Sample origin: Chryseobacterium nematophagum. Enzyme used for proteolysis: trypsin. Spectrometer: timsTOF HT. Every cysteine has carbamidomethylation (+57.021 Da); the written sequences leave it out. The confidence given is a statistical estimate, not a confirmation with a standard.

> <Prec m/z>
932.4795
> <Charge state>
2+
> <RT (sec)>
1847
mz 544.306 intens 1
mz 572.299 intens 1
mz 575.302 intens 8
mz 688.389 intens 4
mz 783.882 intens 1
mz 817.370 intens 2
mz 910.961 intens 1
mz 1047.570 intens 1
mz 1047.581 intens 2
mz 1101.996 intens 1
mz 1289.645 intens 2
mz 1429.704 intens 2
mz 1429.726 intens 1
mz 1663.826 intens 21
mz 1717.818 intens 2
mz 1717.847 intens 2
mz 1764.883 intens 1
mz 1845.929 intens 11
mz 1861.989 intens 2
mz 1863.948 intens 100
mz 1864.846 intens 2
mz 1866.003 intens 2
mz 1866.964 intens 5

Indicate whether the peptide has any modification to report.
No, none.

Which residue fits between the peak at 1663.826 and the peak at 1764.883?
Measured gap 101.057 versus residue mass 101.048: a match to threonine (T).

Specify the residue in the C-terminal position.
That is lysine (K).

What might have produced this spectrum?
VTPHHGGMPYVLPTETK
Probability correct: 99%
Next best: -

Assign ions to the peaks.
572.299 is b5, 575.302 is y5, 688.389 is y6, 783.882 is y14^2, 817.370 is b8, 1047.570 is y9, 1289.645 is b12, 1429.704 is y13, 1663.826 is y15, 1717.847 is b16, 1764.883 is y16, 1863.948 is p

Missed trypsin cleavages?
No.

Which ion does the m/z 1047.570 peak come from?
The signal at m/z 1047.570 is annotated y9: the last 9 residues (PYVLPTETK), charge 1+.

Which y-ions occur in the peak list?
y5, y6, y9, y13, y14, y15 and y16.